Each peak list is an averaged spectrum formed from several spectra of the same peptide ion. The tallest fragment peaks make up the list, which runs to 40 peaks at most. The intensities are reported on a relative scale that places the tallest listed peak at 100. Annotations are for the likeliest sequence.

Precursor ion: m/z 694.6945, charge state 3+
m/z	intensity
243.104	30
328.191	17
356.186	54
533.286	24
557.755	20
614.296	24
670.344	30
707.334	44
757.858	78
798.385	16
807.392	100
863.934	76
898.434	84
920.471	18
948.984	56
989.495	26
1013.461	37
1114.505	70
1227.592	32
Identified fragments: y5 533.29, y6 +H 670.34, y8 +PM 898.43, y9 +D 1013.46, y10 +T 1114.51, y10^2+ 557.76, y11 +I 1227.59, y11^2+ 614.30, y12^2+ +W 707.33, y13^2+ +T 757.86, y14^2+ +V 807.39, y15^2+ +I 863.93, y16^2+ +L 920.47, y17^2+ +G 948.98, b3 +NAG 243.10, b4 +L 356.19, y14-H2O^2+ 798.39, a4 328.19
Potential peptides: {"NAGLIVTWITDPMHGN[Deamidated]TIK": 0.99}
Modifications: deamidation on N16
Elemental formula: C93H148N24O28S
Calculated monoisotopic mass: 2081.0616 Da
Cleavages seen: 12 of 18
Order not fixed by the main ion series: N1-A2, P12-M13, G15-K19

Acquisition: The sample analysed here came from Zea mays. Fragmented using CID.